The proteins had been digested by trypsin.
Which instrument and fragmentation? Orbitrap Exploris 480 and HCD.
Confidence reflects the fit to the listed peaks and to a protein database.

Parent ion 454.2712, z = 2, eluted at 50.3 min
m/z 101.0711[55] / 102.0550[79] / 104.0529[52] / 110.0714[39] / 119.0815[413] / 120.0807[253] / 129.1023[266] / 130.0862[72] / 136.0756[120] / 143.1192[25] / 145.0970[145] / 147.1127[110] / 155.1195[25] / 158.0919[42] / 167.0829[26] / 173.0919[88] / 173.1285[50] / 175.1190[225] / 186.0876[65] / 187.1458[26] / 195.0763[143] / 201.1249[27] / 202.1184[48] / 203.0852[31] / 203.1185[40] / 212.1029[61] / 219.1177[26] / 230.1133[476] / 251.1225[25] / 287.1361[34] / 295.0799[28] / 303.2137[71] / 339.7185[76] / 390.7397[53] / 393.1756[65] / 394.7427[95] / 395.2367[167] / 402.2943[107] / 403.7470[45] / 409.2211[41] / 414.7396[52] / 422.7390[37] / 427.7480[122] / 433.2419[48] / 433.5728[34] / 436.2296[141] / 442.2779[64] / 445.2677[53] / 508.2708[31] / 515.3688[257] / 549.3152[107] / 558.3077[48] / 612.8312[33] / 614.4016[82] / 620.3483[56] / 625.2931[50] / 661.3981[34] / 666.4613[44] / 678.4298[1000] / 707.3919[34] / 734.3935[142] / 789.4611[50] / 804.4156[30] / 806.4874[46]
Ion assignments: 175.1190 [y1 +R] | 303.2137 [y2 +K] | 515.3688 [y4 +LV] | 678.4298 [y5 +Y] | 339.7185 [y5++] | 806.4874 [y6 +Q] | 403.7470 [y6++] | 230.1133 [b2 +TQ] | 393.1756 [b3 +Y] | 158.0919 [y1-NH3] | 661.3981 [y5-NH3] | 789.4611 [y6-NH3] | 395.2367 [y6-NH3++] | 212.1029 [b2-H2O] | 202.1184 [a2] | 445.2677 [parent-H2O++] | 101.0711 [imm. Q] | 136.0756 [imm. Y]
Call: TQYLVKR, 95%
Modifications: none | Calculated monoisotopic mass: 906.5287 Da | Explained intensity: 45% | Bond coverage: 5 of 6 | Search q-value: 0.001 | Neutral mass: 906.528 Da | Peptide ends: one end was not made by the enzyme